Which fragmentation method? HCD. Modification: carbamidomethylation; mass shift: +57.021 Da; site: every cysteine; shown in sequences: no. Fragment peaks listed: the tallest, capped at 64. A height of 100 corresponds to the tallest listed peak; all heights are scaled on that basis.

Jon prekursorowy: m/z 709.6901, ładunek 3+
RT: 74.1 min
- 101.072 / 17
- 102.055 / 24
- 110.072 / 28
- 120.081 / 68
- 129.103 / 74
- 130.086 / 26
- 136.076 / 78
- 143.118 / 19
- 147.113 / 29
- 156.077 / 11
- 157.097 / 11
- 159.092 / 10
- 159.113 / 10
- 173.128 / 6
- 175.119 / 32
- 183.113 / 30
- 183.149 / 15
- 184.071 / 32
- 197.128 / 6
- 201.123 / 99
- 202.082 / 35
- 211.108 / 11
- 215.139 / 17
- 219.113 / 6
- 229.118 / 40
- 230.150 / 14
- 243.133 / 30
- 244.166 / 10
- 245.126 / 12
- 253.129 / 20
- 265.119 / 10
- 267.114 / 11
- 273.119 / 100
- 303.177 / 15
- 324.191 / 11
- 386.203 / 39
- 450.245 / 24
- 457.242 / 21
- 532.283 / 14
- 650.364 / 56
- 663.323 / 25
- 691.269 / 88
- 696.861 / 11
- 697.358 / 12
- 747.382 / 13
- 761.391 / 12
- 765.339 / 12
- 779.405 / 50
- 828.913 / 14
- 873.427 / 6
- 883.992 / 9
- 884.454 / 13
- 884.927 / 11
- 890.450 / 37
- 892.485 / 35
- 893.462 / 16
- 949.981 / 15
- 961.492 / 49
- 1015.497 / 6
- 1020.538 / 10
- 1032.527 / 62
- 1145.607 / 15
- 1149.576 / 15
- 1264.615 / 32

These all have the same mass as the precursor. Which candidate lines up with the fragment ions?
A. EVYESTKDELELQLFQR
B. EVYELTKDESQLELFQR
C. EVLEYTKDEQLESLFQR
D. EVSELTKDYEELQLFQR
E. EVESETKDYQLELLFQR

Best fit: C

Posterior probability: 0.99
Interpreted peaks:
- a2, 201.123
- Y immonium, 136.076
- F immonium, 120.081
- y5, 650.364
- y6, 779.405
- b2, 229.118
- y7, 892.485
- y1, 175.119
- y10, 1264.615
- a1, 102.055
- y3, 450.245
- Q immonium, 101.072
- y9, 1149.576
- y2, 303.177
- y15^2, 949.981
- y13^2, 828.913
- y12^2, 747.382
- y6-18, 761.391
- y11^2 13C, 697.358
- y14-17^2, 884.927
- b3-18, 324.191
- y11^2, 696.861
- b2-18, 211.108
- y8, 1020.538